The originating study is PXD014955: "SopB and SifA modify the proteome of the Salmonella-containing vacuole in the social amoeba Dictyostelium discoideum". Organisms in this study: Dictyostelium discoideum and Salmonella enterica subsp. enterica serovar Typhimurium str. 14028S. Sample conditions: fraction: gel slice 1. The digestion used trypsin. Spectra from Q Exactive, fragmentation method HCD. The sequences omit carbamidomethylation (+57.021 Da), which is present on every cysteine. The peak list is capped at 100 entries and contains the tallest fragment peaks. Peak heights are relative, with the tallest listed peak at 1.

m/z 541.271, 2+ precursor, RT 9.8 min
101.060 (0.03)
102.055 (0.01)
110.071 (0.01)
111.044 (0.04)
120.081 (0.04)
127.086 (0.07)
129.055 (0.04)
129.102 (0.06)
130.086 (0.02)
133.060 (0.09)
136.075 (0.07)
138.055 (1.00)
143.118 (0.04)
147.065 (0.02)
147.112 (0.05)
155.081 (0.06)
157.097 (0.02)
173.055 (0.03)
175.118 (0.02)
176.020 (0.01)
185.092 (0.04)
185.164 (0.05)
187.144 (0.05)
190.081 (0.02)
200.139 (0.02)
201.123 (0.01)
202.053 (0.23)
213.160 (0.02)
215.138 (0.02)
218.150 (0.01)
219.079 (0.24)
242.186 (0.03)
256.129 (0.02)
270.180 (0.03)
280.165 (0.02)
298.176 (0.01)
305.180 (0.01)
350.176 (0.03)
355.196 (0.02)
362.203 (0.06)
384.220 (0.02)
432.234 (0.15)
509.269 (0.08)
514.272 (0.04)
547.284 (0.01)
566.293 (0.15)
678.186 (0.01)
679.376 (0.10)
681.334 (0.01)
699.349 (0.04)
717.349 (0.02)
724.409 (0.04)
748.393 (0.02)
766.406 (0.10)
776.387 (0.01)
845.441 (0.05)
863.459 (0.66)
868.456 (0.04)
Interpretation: AM(+15.99)PSIGFGSAK
ID confidence: almost certain, 99%
Modified residues: oxidation on M2; Molecular formula: C47H76N12O15S; Calculated monoisotopic mass: 1080.5274 Da; Intensity explained: 48%; Backbone bonds with an ion: 9 of 10; Source protein: Large ribosomal subunit protein eL32 (rpl32, Q55AB5); Position in protein: 52-62; Species: Dictyostelium discoideum; Measured neutral mass: 1080.527 Da; Order taken from the database: A1-M2
Peak assignments:
mz,ion
147.112,y1
218.150,y2
305.180,y3
362.203,y4
509.269,y5
566.293,y6
679.376,y7
766.406,y8
863.459,y9
432.234,y9^2+
219.079,b2
129.102,y1-H2O
130.086,y1-NH3
200.139,y2-H2O
201.123,y2-NH3
748.393,y8-H2O
845.441,y9-H2O
155.081,b2-CH4SO
157.097,internal PS-CO
185.092,internal PS
280.165,internal PSI-H2O
298.176,internal PSI
355.196,internal PSIG
120.081,immonium F